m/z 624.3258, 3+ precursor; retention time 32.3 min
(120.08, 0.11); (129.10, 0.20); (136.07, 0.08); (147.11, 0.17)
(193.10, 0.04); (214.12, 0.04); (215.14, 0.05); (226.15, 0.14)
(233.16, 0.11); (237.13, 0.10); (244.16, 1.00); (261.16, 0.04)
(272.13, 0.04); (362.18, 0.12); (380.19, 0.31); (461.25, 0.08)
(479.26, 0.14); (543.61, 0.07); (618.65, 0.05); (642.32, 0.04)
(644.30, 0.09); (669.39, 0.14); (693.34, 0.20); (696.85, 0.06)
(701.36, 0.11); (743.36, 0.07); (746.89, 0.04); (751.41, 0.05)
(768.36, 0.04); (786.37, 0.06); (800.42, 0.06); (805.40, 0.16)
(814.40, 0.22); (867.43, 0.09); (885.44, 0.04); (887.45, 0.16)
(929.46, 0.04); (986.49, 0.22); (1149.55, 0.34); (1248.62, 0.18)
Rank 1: ELHVYGSVVSVADRDPK - almost certain, 99%
Mods: none; Elemental formula: C82H131N23O27; Theoretical neutral mass: 1869.9585 Da; Precursor error: -1.6 ppm; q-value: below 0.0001; Protein: Elongator complex protein 3 (elpc-3, Q23651); Protein positions: 470-486; Taxon: Caenorhabditis elegans; Observed mass: 1869.956 Da
Interpreted peaks:
129.10  y1-H2O+
136.07  Imm-Y
147.11  y1+
215.14  a2+
226.15  y2-H2O+
237.13  internal HV
244.16  y2+
272.13  internal DR
362.18  b3-H2O+
380.19  b3+
461.25  b4-H2O+
479.26  b4+
543.61  y15+++
618.65  parent-NH3+++
642.32  b5+
696.85  y13++
701.36  y6+
768.36  b7-H2O+
786.37  b7+
800.42  y7+
805.40  b15-H2O++
814.40  b15++
867.43  b8-H2O+
885.44  b8+
887.45  y8+

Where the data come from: Origin (species): Caenorhabditis elegans. Experimental condition: material: embryos; treatment: heat stress (26 °C); extract: GFP-Trap immunoprecipitation. Proteins were subjected to digestion with trypsin. Mass spectrometer: Orbitrap Exploris 480. Fragmentation method: HCD.